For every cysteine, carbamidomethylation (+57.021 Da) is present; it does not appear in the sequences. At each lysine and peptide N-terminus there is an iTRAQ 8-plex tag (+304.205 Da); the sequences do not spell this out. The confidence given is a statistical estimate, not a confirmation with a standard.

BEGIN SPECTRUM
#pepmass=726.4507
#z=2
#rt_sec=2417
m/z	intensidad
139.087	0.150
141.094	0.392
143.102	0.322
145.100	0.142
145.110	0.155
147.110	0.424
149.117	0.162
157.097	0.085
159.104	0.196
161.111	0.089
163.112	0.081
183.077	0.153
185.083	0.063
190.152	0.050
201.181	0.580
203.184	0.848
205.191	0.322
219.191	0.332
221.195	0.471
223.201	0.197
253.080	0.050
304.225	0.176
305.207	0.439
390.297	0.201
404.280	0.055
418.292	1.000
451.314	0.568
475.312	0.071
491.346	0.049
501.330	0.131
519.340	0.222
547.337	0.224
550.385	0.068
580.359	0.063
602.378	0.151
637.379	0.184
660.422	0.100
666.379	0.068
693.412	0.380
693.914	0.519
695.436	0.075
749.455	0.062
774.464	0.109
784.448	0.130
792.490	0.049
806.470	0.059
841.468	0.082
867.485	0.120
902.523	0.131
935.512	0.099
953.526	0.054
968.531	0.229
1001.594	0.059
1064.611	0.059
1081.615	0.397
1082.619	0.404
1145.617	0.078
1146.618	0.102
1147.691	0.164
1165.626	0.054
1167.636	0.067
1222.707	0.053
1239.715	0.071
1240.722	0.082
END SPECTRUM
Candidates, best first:
1. LELNQVK (98%)
Mods: only the fixed ones
Molecular formula: C51[13C]14H114N16[15N]2O18
Precursor error: -6.9 ppm
Matched intensity: 21%
Cleavages seen: 6 of 6
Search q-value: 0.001
Neutral mass: 1450.887 Da
Order not fixed by the main ion series: none
Peak annotations: 451.314 -> y1, 550.385 -> y2, 792.490 -> y4, 418.292 -> b1, 547.337 -> b2, 660.422 -> b3, 774.464 -> b4, 902.523 -> b5, 1001.594 -> b6, 390.297 -> a1, 519.340 -> a2

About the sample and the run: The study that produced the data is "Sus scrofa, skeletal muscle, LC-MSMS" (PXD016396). The sample derives from Sus scrofa domesticus. Sample conditions: run type: fraction series; strain: Duroc x Landrace x Large White crossbred; material: longissimus dorsi skeletal muscle; multiplexed diets: control (1.31% lysine), lysine deficiency (0.83% lysine), lysine rescue, pooled reference; fraction: 14. Proteins were cut into peptides with trypsin. The instrument in this experiment was Orbitrap Fusion; ions were fragmented by HCD.